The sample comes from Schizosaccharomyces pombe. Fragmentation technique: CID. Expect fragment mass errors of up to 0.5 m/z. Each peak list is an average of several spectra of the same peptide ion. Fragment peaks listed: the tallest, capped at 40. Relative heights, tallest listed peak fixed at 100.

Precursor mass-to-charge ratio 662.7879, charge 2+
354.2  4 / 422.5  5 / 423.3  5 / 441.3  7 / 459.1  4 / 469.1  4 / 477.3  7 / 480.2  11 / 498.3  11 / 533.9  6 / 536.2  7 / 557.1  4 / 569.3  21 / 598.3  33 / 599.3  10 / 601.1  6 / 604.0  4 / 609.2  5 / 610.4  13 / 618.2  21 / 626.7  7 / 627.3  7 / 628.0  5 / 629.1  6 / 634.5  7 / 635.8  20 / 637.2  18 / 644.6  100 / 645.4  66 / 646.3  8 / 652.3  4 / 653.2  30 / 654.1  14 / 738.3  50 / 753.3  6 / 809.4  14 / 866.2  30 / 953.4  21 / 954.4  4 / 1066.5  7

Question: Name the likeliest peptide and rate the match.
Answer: EELSGATTNC(+57.02)DK (99%)

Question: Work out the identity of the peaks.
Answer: 536.2 [y4]; 637.2 [y5]; 738.3 [y6]; 809.4 [y7]; 866.2 [y8]; 953.4 [y9]; 477.3 [y9++]; 1066.5 [y10]; 533.9 [y10++]; 598.3 [y11++]; 459.1 [b4]; 354.2 [b3-H2O]; 441.3 [b4-H2O]; 498.3 [b5-H2O]; 569.3 [b6-H2O]; 954.4 [y9 isotope]

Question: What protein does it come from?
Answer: UPF0649 protein C1442.02 (SPCC1442.02, Q76PC4), residues 227 to 238.

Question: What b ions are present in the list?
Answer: b4.

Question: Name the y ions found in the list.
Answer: y4, y5, y6, y7, y8, y9, y10 and y11.

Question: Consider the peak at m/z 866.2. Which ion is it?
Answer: m/z 866.2 is assigned as y8, that is, the last 8 residues (GATTNCDK), charge 1+.